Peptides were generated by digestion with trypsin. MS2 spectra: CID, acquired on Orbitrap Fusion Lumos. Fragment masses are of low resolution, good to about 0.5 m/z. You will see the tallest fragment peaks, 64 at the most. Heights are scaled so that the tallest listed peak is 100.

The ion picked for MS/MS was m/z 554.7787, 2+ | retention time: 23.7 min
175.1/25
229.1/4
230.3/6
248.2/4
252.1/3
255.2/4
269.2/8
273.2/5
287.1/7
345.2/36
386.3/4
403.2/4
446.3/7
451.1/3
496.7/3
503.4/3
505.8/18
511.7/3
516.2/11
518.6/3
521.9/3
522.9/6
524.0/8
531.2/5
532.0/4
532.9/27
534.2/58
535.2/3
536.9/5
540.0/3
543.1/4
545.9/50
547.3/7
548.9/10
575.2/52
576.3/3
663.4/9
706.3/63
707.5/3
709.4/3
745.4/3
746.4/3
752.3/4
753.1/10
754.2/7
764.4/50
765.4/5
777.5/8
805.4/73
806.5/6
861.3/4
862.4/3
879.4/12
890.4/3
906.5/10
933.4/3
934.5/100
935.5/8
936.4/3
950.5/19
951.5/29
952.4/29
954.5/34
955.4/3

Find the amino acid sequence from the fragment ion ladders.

A neutral mass of 1107.543 Da follows from the precursor at m/z 554.7787 with charge 2+.

We read the y series from the C-terminus, starting from water plus a proton (19.018):
y1 175.1: +156.1 = R
y3 403.2: +228.1 = perhaps D + L/I, or E + V, or M + P, or N + N (order unknown)
y4 534.2: +131.0 = M
y5 663.4: +129.2 = E
y6 764.4: +101.0 = T
Subtracting the last y ion from MH+: 344.2 = D with the terminal +229.16

b series, reading in from the N-terminus, initial value a proton (1.007):
b1 345.2: +344.2 = D with the terminal +229.16
b2 446.3: +101.1 = T
b3 575.2: +128.9 = E
b4 706.3: +131.1 = M
b5 805.4: +99.1 = V
b6 934.5: +129.1 = E
From the last b ion to the whole peptide (MH+ - H2O): 156.0 = R

The matching sequence is (+229.16)-DTEMVER, which has a calculated mass of 1107.543 Da.

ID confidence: 99%
Fragment assignments: 175.1: y1 | 287.1: y2-NH3 | 345.2: b1 | 386.3: y3-NH3 | 403.2: y3 | 446.3: b2 | 516.2: y4-H2O | 534.2: y4 | 535.2: y4 isotope | 545.9: p-H2O++ | 547.3: a3 | 575.2: b3 | 576.3: b3 isotope | 663.4: y5 | 706.3: b4 | 707.5: b4 isotope | 746.4: y6-H2O | 764.4: y6 | 765.4: y6 isotope | 805.4: b5 | 806.5: b5 isotope | 906.5: a6 | 934.5: b6 | 935.5: b6 isotope